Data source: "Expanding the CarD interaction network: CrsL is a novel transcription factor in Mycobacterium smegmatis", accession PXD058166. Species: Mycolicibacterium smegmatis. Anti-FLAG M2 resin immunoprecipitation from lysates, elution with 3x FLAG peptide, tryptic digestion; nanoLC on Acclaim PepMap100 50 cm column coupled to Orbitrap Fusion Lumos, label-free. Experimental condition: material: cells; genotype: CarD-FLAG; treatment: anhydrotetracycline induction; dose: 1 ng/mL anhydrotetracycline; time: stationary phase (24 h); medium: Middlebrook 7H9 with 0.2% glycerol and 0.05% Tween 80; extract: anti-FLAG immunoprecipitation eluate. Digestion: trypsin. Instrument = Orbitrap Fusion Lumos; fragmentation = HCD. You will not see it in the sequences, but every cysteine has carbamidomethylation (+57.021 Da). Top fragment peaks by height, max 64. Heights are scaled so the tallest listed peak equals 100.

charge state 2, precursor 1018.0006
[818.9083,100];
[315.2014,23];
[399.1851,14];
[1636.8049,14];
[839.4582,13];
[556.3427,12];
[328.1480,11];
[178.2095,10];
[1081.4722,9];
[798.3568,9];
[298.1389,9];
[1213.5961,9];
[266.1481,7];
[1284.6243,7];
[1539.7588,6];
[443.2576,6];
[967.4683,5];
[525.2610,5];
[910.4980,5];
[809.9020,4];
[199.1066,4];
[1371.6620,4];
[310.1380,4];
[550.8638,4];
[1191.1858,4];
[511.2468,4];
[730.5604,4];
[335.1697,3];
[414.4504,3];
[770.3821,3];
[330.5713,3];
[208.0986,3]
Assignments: [(818.9083, "y18^2"), (315.2014, "y3"), (399.1851, "b4"), (1636.8049, "y18"), (839.4582, "y9"), (556.3427, "y6"), (328.1480, "b3"), (298.1389, "internal PEA"), (1213.5961, "y13"), (266.1481, "internal APP"), (1284.6243, "y14"), (1539.7588, "y17"), (443.2576, "y5"), (967.4683, "y21^2"), (525.2610, "internal PADLGA"), (910.4980, "y10"), (809.9020, "y18-H2O^2"), (199.1066, "b2"), (1371.6620, "y15"), (310.1380, "b3-H2O"), (511.2468, "internal PPASAS"), (770.3821, "y17^2")]
Best candidate: TPEAPPASASSEAPADLGAPAK
Confidence: 99%
Mods: none | Elemental formula: C87H139N23O33 | Calculated monoisotopic mass: 2033.9906 Da | Mass error: -1.9 ppm | Matched intensity: 84% | Bonds covered: 13 of 21 | Neutral mass: 2033.987 Da